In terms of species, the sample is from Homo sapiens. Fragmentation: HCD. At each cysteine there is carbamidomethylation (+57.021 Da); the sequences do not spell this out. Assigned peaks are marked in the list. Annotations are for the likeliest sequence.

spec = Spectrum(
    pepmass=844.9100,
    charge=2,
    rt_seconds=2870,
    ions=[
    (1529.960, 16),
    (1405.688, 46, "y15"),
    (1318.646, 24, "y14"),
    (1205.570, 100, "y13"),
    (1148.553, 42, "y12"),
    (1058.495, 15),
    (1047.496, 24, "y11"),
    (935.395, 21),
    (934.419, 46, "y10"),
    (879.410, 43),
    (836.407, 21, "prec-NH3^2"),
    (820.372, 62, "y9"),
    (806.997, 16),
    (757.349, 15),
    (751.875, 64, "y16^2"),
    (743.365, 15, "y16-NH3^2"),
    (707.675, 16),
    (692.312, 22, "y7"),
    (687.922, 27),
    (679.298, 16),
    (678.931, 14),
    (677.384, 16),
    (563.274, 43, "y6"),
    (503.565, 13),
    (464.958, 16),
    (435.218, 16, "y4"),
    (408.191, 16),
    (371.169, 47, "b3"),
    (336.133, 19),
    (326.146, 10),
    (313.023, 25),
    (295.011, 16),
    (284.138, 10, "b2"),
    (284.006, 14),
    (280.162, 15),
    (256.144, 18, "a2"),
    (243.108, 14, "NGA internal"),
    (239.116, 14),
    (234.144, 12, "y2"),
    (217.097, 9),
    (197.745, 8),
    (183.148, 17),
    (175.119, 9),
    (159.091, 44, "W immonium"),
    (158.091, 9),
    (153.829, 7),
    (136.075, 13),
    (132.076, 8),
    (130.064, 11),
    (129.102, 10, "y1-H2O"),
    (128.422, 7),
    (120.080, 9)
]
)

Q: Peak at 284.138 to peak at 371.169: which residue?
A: The gap equals 87.031 and corresponds to serine (S), which has a residue mass of 87.032.

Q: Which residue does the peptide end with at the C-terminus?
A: Lysine (K).

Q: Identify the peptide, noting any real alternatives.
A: WPSLGTLNGAEGASNSK
Certainty: very strong

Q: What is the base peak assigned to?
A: For m/z 1205.570, the assignment is y13: the last 13 residues (GTLNGAEGASNSK), charge 1+.